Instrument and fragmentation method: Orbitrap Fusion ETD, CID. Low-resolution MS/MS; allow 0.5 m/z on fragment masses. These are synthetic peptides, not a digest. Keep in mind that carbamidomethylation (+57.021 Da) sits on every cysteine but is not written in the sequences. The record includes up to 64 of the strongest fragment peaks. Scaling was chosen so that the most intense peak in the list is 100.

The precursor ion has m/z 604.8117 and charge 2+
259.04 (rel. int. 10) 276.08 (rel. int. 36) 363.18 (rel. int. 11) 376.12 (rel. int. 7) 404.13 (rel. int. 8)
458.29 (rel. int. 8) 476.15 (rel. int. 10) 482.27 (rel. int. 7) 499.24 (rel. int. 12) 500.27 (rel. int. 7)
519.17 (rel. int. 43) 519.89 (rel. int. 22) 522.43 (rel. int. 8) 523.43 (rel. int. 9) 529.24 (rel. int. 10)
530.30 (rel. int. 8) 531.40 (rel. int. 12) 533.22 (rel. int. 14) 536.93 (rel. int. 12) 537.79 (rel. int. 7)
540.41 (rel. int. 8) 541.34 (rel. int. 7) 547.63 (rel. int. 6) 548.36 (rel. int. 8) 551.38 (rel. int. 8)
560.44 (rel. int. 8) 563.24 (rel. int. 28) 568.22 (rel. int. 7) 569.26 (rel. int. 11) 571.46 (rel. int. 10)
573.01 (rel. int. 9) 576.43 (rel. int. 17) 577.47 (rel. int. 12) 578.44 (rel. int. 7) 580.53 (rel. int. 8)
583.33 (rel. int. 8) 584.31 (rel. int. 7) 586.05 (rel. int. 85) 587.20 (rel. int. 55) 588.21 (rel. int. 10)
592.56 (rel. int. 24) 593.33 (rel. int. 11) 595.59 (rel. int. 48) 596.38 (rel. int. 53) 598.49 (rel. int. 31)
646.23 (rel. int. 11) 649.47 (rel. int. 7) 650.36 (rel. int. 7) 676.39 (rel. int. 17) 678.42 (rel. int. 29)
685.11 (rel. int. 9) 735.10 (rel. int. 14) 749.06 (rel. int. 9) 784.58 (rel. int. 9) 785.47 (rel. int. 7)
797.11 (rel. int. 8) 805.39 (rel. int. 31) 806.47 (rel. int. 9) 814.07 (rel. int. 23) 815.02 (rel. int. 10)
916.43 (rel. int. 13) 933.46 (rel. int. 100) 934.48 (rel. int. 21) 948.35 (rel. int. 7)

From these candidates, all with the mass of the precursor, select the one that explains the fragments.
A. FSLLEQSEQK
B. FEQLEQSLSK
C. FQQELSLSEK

FQQELSLSEK, candidate C. Matches among the b and y ions: 4 for A, 1 for B and 11 for C.

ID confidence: confident, 99%
Ion assignments: 363.18 is y3, 476.15 is y4, 563.24 is y5, 676.39 is y6, 805.39 is y7, 933.46 is y8, 531.40 is y9 2+, 404.13 is b3, 533.22 is b4, 646.23 is b5, 259.04 is b2-NH3, 376.12 is a3, 276.08 is b2 or y2, 916.43 is b8-NH3 or y8-NH3, 595.59 is prec-H2O 2+, 806.47 is y7 M+1, 934.48 is y8 M+1